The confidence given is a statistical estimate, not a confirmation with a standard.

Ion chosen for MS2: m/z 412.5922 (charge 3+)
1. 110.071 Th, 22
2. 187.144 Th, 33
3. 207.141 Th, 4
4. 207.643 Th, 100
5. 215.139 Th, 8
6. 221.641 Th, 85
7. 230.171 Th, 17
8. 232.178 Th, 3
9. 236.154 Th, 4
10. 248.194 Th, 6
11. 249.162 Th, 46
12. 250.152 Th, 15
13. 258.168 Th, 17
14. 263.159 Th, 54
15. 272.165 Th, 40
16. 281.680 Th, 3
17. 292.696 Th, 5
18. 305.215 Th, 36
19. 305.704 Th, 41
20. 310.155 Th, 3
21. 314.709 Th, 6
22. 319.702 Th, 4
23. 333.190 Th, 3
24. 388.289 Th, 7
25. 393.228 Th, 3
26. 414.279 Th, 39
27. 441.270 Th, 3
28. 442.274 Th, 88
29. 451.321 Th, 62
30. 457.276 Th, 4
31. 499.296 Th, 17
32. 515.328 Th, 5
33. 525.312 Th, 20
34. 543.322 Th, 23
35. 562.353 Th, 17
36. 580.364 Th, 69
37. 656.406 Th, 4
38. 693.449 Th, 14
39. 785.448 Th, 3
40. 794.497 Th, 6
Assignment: QLLSTLEK[TMTpro] (prob. 90%)
Formula: C49[13C]7H99N11[15N]2O17
Monoisotopic mass: 1234.7457 Da
Precursor error: +7.3 ppm
Explained intensity: 37%
Bonds covered: 5 of 7
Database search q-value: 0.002
Source protein: Myosin-14 (Myh14, Q6URW6)
Position in protein: 1462-1469
Protein's organism: Mus musculus
Measured neutral mass: 1234.755 Da
Order not shown by the fragments: Q1-L3
Assignments:
1. 110.071 Th, 22 [unknown]
2. 187.144 Th, 33 [unknown]
3. 207.141 Th, 4 [unknown]
4. 207.643 Th, 100 [unknown]
5. 215.139 Th, 8 [unknown]
6. 221.641 Th, 85 [unknown]
7. 230.171 Th, 17 [unknown]
8. 232.178 Th, 3 [unknown]
9. 236.154 Th, 4 [unknown]
10. 248.194 Th, 6 [unknown]
11. 249.162 Th, 46 [unknown]
12. 250.152 Th, 15 [unknown]
13. 258.168 Th, 17 [unknown]
14. 263.159 Th, 54 [unknown]
15. 272.165 Th, 40 [unknown]
16. 281.680 Th, 3 [y2-H2O²⁺]
17. 292.696 Th, 5 [unknown]
18. 305.215 Th, 36 [tag ion]
19. 305.704 Th, 41 [unknown]
20. 310.155 Th, 3 [unknown]
21. 314.709 Th, 6 [unknown]
22. 319.702 Th, 4 [unknown]
23. 333.190 Th, 3 [unknown]
24. 388.289 Th, 7 [unknown]
25. 393.228 Th, 3 [unknown]
26. 414.279 Th, 39 [unknown]
27. 441.270 Th, 3 [y5²⁺]
28. 442.274 Th, 88 [b4]
29. 451.321 Th, 62 [y1]
30. 457.276 Th, 4 [unknown]
31. 499.296 Th, 17 [unknown]
32. 515.328 Th, 5 [unknown]
33. 525.312 Th, 20 [b5-H2O]
34. 543.322 Th, 23 [b5]
35. 562.353 Th, 17 [y2-H2O]
36. 580.364 Th, 69 [y2]
37. 656.406 Th, 4 [b6]
38. 693.449 Th, 14 [y3]
39. 785.448 Th, 3 [b7]
40. 794.497 Th, 6 [y4]

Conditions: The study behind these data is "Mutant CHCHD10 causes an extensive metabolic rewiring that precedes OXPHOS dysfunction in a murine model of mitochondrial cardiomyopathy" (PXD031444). Taxonomy: Mus musculus. Sample conditions: material: heart. Enzyme used for proteolysis: trypsin. The instrument was Orbitrap Fusion Lumos, and the fragmentation method was HCD.